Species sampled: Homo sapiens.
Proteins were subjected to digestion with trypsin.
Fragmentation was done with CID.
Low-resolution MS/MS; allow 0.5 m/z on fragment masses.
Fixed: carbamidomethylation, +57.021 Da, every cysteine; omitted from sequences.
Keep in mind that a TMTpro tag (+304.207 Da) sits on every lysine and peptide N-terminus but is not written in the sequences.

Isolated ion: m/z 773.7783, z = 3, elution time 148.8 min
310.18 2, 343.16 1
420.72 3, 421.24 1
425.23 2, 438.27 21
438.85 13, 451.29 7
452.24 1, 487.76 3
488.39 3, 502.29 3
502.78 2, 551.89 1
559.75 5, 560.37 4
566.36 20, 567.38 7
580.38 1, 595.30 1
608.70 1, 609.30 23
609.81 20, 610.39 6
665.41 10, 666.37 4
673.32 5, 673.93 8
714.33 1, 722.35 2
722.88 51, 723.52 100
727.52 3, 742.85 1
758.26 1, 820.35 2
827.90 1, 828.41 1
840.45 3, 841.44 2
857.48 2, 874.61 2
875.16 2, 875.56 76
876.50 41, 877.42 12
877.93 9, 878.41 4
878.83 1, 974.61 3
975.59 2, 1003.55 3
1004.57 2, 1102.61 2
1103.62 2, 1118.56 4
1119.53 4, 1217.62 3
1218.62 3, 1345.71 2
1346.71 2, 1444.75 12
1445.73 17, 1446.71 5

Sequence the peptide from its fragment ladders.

Precursor at m/z 773.7783 and 3+, hence neutral mass 2318.313 Da.

With water plus a proton (19.018) as the starting point, the y ladder from the C-terminus reads:
y1 451.29: +432.27 = K(+304.21)
y2 566.36: +115.07 = D
y3 665.41: +99.05 = V
y5 875.56: +210.15 = a gap that fits L/I + P (order open)
y6 974.61: +99.05 = V
MH+ - last y ion: 1344.71 = an unassigned stretch

b ladder, starting at 1.007 for a proton, read from the N-terminus:
b2 580.38: +579.37 = a gap that fits C(+57.02) + D, or F + Q, or M(+15.99) + Q, after taking off the terminal +304.21 (order open)
b3 727.52: +147.14 = F
b4 840.45: +112.93 = L/I
b5 1003.55: +163.10 = Y
b6 1118.56: +115.01 = D
b7 1217.62: +99.06 = V
b8 1345.71: +128.09 = Q
b9 1444.75: +99.04 = V

So far the sequence reads <579.37>FLYDVQV<210.15>VDK, with masses in place of the unread parts. Mass does not tell L from I, so L stands for either.

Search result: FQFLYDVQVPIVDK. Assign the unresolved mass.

579.37 = [+304.2071]-FQ (calculated 579.334)
210.15 = PI (calculated 210.137)
Calculated mass 2318.317 Da; observed 2318.313 Da.

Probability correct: 0.99
Peaks accounted for: 438.27 = y5++; 451.29 = y1+; 487.76 = y6++; 566.36 = y2+; 567.38 = y2+ 13C; 580.38 = b2+; 609.30 = b7++; 665.41 = y3+; 666.37 = y3+ 13C; 673.32 = b8++; 722.88 = b9++; 727.52 = b3+; 840.45 = b4+; 841.44 = b4+ 13C; 875.56 = y5+; 876.50 = y5+ 13C; 877.93 = b12++; 974.61 = y6+; 1003.55 = b5+; 1118.56 = b6+; 1217.62 = b7+; 1345.71 = b8+; 1444.75 = b9+